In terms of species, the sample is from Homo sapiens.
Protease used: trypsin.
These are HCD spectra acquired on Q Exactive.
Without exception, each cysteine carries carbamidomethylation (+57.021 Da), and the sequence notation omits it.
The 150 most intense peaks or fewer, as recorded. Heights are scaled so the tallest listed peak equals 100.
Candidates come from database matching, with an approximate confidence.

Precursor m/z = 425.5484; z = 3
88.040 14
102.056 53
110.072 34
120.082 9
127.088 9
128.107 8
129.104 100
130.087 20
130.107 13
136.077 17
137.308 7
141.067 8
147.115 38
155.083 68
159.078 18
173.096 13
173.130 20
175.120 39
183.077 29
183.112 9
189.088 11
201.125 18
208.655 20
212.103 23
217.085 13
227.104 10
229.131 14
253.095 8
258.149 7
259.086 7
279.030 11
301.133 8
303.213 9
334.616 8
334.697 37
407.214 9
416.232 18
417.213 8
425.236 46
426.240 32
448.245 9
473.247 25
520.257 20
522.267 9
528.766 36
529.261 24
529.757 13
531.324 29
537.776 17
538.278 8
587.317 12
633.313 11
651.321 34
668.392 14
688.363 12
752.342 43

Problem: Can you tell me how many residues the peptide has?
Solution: Residue count: 10.

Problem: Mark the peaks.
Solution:
- y1 +R, 175.12
- y2 +K, 303.21
- y3²⁺ +I, 208.66
- y4 +D, 531.32
- y5 +H, 668.39
- y5²⁺, 334.70
- y6²⁺ +Y, 416.23
- y7²⁺ +N, 473.25
- y8²⁺ +E, 537.78
- y6-H2O²⁺, 407.21
- y8-H2O²⁺, 528.77
- b2-H2O, 183.08
- a1, 102.06
- a2, 173.10
- imm. D, 88.04
- imm. H, 110.07
- imm. Y, 136.08
- y8²⁺ iso1, 538.28

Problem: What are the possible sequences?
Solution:
  EAENYHDIKR (99%)

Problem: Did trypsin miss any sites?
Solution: 1 missed: after K9.

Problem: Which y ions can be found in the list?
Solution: y1, y2, y3, y4, y5, y6, y7 and y8.

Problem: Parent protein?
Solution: Spectrin beta chain, non-erythrocytic 1 (SPTBN1, Q01082), residues 489 to 498.